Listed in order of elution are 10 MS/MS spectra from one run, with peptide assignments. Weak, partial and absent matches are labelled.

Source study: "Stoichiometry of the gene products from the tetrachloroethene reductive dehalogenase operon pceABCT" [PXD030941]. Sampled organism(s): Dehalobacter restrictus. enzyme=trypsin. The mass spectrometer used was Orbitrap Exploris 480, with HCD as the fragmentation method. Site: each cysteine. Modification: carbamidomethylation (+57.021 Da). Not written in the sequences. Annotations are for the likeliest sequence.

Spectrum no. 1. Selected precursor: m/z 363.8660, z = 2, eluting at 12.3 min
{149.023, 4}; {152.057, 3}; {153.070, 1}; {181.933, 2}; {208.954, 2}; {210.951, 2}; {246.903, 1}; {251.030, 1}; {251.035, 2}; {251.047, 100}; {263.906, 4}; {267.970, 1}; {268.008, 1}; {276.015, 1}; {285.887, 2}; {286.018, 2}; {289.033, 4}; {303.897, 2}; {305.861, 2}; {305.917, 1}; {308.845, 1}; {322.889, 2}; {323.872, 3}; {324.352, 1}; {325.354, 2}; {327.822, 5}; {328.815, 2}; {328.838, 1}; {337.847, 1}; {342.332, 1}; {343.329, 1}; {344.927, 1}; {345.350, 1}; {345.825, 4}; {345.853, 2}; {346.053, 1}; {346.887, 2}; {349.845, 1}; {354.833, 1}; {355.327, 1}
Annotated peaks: no ion series assigned
Sequences that fit: no reliable match

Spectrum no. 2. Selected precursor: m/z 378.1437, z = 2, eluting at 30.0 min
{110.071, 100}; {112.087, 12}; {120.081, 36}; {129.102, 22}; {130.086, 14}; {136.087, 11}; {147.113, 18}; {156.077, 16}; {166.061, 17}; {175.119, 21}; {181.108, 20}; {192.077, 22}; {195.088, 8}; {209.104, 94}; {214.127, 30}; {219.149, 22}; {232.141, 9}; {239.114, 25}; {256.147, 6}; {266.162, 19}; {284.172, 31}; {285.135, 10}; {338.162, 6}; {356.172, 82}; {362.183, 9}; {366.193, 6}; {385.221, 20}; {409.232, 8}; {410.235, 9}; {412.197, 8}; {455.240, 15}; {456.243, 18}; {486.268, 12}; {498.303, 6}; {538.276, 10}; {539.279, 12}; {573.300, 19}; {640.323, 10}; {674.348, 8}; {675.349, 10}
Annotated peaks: no ion series assigned
Sequences that fit: no reliable match

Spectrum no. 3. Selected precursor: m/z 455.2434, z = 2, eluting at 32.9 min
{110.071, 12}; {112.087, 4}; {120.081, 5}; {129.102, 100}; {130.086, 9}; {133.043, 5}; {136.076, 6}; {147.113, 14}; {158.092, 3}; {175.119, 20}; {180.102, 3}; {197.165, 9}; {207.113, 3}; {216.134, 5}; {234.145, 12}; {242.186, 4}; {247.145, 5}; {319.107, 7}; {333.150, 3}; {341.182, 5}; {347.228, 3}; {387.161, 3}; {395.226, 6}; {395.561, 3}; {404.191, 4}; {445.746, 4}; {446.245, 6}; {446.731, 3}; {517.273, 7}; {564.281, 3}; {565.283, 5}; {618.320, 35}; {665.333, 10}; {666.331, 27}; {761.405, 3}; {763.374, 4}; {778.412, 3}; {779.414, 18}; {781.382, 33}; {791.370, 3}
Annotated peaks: no ion series assigned
Sequences that fit: unidentified

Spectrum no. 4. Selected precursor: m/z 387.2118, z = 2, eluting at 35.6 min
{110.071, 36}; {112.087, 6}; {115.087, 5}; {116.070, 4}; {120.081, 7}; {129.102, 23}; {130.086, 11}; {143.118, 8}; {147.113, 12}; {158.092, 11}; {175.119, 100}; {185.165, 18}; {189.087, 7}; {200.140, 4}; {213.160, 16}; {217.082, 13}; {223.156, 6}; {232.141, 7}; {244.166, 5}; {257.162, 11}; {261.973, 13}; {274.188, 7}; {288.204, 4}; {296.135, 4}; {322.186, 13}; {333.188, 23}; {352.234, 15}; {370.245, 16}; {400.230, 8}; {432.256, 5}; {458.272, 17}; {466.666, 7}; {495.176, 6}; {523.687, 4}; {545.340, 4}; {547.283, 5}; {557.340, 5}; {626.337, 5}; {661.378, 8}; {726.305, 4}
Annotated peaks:
| m/z | ion |
|---|---|
| 112.087 | imm R-NH3 |
| 158.092 | y1-NH3 |
| 175.119 | y1 |
| 189.087 | a2 |
| 217.082 | b2 |
| 458.272 | y4 |
| 557.340 | y5 |
Sequences that fit:
1. SEVPVSR, 45%

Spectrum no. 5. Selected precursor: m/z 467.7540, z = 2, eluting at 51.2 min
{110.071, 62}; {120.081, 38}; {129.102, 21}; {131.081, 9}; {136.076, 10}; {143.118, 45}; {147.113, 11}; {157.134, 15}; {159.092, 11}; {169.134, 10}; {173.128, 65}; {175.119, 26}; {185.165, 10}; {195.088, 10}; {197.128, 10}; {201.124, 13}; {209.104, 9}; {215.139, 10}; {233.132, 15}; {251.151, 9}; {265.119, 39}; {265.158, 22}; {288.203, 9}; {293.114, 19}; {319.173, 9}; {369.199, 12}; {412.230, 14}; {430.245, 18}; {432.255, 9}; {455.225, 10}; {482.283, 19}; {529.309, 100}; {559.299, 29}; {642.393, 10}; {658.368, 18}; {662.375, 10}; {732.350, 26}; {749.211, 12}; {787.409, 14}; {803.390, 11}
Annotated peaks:
| m/z | ion |
|---|---|
| 136.076 | imm Y |
| 175.119 | y1 |
| 265.119 | a2 |
| 265.158 | y5++ |
| 293.114 | b2 |
| 319.173 | y3 |
| 432.255 | y4 |
| 529.309 | y5 |
| 642.393 | y6 |
Sequences that fit:
1. EYIPLSGR, 90%
Calculated mass: 933.4920 Da
Protein: Citrate synthase (GQ588_13430, A0A857DME7)
Location: 451-458

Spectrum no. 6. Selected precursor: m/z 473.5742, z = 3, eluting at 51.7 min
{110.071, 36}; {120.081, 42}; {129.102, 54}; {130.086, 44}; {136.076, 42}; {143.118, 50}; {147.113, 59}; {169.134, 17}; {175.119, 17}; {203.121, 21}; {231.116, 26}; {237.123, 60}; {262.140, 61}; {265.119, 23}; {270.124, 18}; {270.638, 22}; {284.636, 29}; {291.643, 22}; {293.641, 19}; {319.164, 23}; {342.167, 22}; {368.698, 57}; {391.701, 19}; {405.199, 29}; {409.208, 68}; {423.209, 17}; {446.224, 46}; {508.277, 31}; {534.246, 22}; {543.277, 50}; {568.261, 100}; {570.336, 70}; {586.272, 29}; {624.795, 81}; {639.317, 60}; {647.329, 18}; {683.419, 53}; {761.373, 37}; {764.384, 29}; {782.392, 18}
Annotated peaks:
| m/z | ion |
|---|---|
| 110.071 | imm H |
| 129.102 | y1-H2O |
| 130.086 | y1-NH3 |
| 147.113 | y1 |
| 262.140 | y2 |
| 446.224 | y4 |
| 534.246 | b4-H2O |
| 543.277 | y5 |
| 647.329 | b5-H2O |
| 761.373 | b6-H2O |
Sequences that fit:
1. EWVHLNPPPSDK, 90%
Calculated mass: 1417.6990 Da
Protein: GTPase Der (der, A0A857DK78)
Location: 368-379
Probably mixed in: EHRYPVMVFDK [z=3] - y3 409.208, b3 423.209, y4 508.277, b4 586.272, y5 639.317, b6 782.392

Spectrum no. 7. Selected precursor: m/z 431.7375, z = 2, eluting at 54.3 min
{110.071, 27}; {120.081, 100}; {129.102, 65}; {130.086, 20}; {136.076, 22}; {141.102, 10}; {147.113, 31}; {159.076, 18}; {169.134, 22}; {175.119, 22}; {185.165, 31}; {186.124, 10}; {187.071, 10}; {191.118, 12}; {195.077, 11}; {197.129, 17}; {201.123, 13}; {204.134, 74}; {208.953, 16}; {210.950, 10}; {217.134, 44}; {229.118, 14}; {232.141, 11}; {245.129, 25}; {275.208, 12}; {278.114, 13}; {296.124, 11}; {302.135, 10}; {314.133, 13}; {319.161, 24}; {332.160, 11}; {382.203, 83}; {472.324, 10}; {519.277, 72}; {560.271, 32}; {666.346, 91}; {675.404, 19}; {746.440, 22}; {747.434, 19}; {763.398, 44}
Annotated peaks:
| m/z | ion |
|---|---|
| 120.081 | imm F |
| 129.102 | y1-H2O |
| 130.086 | y1-NH3 |
| 147.113 | y1 |
| 169.134 | a2 |
| 186.124 | y2-H2O |
| 197.129 | b2 |
| 201.123 | SL internal |
| 204.134 | y2 |
| 217.134 | PF-CO internal |
| 229.118 | LD internal |
| 245.129 | PF internal |
| 302.135 | y3-NH3 |
| 319.161 | y3 |
| 332.160 | PFS internal |
| 382.203 | y7++ |
| 519.277 | y5 |
| 560.271 | PFSLD internal |
| 666.346 | y6 |
| 763.398 | y7 |
Sequences that fit:
1. VPFSLDGK, 95%
Calculated mass: 861.4596 Da
Protein: Bifunctional protein PyrR (pyrR, A0A857DIK2)
Location: 92-99

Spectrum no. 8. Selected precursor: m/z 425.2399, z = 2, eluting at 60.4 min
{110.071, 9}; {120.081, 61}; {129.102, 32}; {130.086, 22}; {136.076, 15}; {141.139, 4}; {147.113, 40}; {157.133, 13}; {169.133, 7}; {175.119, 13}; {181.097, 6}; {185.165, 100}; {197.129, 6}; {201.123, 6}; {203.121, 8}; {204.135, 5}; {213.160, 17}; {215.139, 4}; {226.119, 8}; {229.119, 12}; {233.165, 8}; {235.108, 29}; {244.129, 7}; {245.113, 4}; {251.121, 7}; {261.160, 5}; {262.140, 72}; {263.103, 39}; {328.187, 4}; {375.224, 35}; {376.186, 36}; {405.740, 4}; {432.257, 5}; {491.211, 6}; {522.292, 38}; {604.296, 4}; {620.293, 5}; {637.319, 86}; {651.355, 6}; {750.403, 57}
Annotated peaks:
| m/z | ion |
|---|---|
| 120.081 | imm F |
| 129.102 | y1-H2O |
| 130.086 | y1-NH3 |
| 147.113 | y1 |
| 185.165 | a2 |
| 201.123 | LD-CO internal |
| 213.160 | b2 |
| 229.119 | LD internal |
| 233.165 | FL-CO internal |
| 235.108 | DF-CO internal |
| 244.129 | y2-H2O |
| 245.113 | y2-NH3 |
| 261.160 | FL internal |
| 262.140 | y2 |
| 263.103 | DF internal |
| 328.187 | b3 |
| 375.224 | y3 |
| 376.186 | LDF internal |
| 491.211 | DFLD internal |
| 522.292 | y4 |
| 620.293 | y5-NH3 |
| 637.319 | y5 |
| 750.403 | y6 |
Sequences that fit:
1. VLDFLDK, 95%
Calculated mass: 848.4644 Da
Protein: Adenylosuccinate synthetase (purA, A0A857DMI8)
Location: 147-153

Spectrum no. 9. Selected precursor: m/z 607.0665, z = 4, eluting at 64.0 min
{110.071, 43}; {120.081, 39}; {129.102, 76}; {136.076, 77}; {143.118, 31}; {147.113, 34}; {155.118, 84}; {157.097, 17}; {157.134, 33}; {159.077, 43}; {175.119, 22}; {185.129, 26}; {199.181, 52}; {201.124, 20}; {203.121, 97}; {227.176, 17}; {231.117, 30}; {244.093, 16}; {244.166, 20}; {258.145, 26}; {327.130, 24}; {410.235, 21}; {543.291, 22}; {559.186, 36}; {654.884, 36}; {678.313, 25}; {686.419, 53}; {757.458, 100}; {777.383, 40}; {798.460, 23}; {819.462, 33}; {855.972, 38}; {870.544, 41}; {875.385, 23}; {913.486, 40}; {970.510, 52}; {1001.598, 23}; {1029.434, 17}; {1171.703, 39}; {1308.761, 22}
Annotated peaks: no ion series assigned
Sequences that fit: none found

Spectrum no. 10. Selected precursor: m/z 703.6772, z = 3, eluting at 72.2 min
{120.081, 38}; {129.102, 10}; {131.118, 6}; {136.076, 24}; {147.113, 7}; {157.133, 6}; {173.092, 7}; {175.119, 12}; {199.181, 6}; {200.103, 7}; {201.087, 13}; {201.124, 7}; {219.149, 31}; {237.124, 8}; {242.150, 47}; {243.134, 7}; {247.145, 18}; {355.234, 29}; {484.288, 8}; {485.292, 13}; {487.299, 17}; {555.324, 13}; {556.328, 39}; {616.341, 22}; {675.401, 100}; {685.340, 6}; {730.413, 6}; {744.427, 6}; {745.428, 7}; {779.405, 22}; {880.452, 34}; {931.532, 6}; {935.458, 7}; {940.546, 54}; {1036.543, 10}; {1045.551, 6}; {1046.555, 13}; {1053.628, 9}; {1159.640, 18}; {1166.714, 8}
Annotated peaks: no ion series assigned
Sequences that fit: not identified
Seems to contain ions of: LQIIPLGGLGEIGK [z=2] - y1 147.113, b2 242.150, b3 355.234, y8 730.413, y10 940.546, y11 1053.628, y12 1166.714